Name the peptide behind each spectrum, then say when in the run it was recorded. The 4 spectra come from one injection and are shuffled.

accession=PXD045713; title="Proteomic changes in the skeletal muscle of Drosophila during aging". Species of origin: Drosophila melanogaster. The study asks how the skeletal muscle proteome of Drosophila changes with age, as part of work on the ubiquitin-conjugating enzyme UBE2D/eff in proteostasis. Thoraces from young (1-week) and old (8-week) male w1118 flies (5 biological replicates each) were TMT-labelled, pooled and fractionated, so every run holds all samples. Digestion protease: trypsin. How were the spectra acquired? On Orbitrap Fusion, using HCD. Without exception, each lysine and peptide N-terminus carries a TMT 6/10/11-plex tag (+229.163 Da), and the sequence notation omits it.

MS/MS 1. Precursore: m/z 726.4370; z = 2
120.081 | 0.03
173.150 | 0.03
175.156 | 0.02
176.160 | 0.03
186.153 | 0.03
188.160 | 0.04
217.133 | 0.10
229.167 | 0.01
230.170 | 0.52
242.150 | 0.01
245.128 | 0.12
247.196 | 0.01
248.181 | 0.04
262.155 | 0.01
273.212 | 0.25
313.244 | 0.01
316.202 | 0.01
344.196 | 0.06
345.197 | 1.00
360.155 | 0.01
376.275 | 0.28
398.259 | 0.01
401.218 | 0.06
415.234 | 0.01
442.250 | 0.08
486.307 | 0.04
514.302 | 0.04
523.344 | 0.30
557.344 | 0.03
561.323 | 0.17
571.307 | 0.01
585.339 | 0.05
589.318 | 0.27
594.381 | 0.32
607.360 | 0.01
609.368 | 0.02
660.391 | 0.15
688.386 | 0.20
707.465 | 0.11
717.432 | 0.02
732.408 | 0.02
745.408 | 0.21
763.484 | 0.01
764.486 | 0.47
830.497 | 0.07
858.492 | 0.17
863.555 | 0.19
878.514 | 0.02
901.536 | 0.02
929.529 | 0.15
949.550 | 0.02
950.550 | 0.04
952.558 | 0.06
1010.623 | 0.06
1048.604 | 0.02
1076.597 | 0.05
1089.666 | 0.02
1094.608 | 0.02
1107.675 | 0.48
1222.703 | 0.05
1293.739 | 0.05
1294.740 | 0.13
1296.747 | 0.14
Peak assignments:
376.28	y1
523.34	y2
594.38	y3
707.47	y4
764.49	y5
863.56	y6
1010.62	y7
1107.68	y8
345.20	b1
442.25	b2
589.32	b3
688.39	b4
745.41	b5
858.49	b6
929.53	b7
1076.60	b8
571.31	b3-H2O
561.32	a3
660.39	a4
830.50	a6
901.54	a7
1048.60	a8
717.43	p-H2O++
217.13	internal-PF-CO
242.15	internal-GLA
245.13	internal-PF
344.20	internal-PFV
401.22	internal-PFVG
514.30	internal-PFVGL
585.34	internal-PFVGLA
120.08	immonium F
230.17	tag ion
Plausible peptides: {"DPFVGLAFK": "99%"}
Retention time: 110.9 min

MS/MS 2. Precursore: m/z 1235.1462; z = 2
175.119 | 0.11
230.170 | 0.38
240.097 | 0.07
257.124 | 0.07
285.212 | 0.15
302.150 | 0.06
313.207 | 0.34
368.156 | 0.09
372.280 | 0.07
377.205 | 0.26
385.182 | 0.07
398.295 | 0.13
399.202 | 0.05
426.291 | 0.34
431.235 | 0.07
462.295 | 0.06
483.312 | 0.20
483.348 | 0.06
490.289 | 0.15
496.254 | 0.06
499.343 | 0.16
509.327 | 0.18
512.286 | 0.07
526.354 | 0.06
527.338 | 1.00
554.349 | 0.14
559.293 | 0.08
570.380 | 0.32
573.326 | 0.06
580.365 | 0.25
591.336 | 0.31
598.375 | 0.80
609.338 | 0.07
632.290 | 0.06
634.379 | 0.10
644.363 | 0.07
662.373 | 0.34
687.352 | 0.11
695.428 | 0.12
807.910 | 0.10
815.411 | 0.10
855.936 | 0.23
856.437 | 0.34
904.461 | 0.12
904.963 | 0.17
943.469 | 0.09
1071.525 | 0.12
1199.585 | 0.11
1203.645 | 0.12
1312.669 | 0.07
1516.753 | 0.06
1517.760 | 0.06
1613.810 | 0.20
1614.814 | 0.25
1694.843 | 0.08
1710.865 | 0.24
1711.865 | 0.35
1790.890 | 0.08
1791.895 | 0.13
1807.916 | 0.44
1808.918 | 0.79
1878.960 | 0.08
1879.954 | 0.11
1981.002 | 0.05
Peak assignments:
175.12	y1
431.24	y3
559.29	y4
687.35	y5
815.41	y6
943.47	y7
1071.53	y8
1199.59	y9
1312.67	y10
1516.75	y12
1613.81	y13
1710.87	y14
855.94	y14++
1807.92	y15
904.46	y15++
1878.96	y16
377.21	b1
490.29	b2
591.34	b3
662.37	b4
1790.89	y15-NH3
426.29	b2-CH4SO
527.34	b3-CH4SO
573.33	b3-H2O
598.38	b4-CH4SO
644.36	b4-H2O
695.43	b5-CH4SO
462.30	a2
634.38	a4
302.15	internal-PGF
385.18	internal-QQQ
399.20	internal-PPGF
496.25	internal-PPPGF
512.29	internal-PPGFL
609.34	internal-PPPGFL
230.17	tag ion
856.44	y14++ M+1
904.96	y15++ M+1
1517.76	y12 M+1
1614.81	y13 M+1
1711.87	y14 M+1
1791.90	y15-NH3 M+1
1808.92	y15 M+1
1879.95	y16 M+1
Plausible peptides: {"M[+15.9949]LTAPPPGFLQQQQQQQQR": "99%"}
Retention time: 68.5 min

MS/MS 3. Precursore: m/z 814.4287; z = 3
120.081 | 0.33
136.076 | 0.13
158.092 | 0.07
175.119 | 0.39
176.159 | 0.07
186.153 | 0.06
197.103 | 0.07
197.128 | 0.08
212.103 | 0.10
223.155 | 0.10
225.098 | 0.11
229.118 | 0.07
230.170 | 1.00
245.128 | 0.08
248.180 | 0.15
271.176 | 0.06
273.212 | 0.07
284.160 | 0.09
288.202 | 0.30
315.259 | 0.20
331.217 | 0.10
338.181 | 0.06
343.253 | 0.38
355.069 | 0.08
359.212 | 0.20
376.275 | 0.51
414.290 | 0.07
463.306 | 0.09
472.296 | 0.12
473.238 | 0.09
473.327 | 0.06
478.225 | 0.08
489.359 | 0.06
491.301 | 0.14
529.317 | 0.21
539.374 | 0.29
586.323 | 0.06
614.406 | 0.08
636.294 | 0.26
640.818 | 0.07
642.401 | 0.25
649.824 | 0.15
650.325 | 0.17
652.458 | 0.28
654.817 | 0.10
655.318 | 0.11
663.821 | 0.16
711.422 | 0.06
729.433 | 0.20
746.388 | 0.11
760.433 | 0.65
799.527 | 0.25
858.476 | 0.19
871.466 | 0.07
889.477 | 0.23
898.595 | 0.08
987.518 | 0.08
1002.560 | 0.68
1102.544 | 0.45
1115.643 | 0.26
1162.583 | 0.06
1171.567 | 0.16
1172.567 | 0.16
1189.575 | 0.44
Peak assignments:
175.12	y1
288.20	y2
760.43	y6
889.48	y7
1002.56	y8
1115.64	y9
359.21	b1
472.30	b2
529.32	b3
642.40	b4
729.43	b5
858.48	b6
987.52	b7
1102.54	b8
1189.58	b9
663.82	b10++
158.09	y1-NH3
271.18	y2-NH3
871.47	y7-H2O
711.42	b5-H2O
1171.57	b9-H2O
654.82	b10-H2O++
331.22	a1
614.41	a4
197.10	internal-SH-CO
225.10	internal-SH
229.12	internal-VE
245.13	internal-PF
338.18	internal-SHI
473.24	internal-EPFV
586.32	internal-PFVEL
120.08	immonium F
230.17	tag ion
655.32	b10-H2O++ M+1
1172.57	b9-H2O M+1
Plausible peptides: {"ELGLSEEDSHIIEPFVELR": "99%"}
Retention time: 108.9 min

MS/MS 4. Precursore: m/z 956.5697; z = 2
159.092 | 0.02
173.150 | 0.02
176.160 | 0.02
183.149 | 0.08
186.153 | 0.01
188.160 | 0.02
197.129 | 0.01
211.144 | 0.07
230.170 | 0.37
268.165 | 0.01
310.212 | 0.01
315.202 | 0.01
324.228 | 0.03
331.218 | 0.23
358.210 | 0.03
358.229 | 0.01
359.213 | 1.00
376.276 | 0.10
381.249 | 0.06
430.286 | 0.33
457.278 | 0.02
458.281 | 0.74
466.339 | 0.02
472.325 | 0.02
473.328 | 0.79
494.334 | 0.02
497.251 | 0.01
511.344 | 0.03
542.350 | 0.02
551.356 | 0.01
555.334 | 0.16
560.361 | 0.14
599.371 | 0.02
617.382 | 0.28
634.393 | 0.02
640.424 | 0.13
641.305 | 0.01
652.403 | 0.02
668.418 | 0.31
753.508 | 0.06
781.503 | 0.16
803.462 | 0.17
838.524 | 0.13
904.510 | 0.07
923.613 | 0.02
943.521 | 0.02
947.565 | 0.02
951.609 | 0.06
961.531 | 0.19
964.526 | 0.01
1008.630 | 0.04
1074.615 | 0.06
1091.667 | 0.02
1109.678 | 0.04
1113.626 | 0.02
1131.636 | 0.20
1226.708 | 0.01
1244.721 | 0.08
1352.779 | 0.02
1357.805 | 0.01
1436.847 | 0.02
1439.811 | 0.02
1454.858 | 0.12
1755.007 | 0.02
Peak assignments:
376.28	y1
473.33	y2
560.36	y3
617.38	y4
803.46	y5
904.51	y6
961.53	y7
1074.62	y8
1131.64	y9
1244.72	y10
1357.81	y11
1454.86	y12
359.21	b1
458.28	b2
555.33	b3
668.42	b4
781.50	b5
838.52	b6
951.61	b7
1008.63	b8
1109.68	b9
1352.78	b11
1439.81	b12
542.35	y3-H2O
599.37	y4-H2O
943.52	y7-H2O
1113.63	y9-H2O
1226.71	y10-H2O
1436.85	y12-H2O
1091.67	b9-H2O
331.22	a1
430.29	a2
640.42	a4
753.51	a5
923.61	a7
947.57	p-H2O++
183.15	internal-PI-CO
197.13	internal-VP
211.14	internal-PI
310.21	internal-VPI
324.23	internal-PII
381.25	internal-PIIG
494.33	internal-PIIGL
551.36	internal-PIIGLG
159.09	immonium W
230.17	tag ion
Plausible peptides: {"EVPIIGLGTWGSPK": "99%"}
Retention time: 119.7 min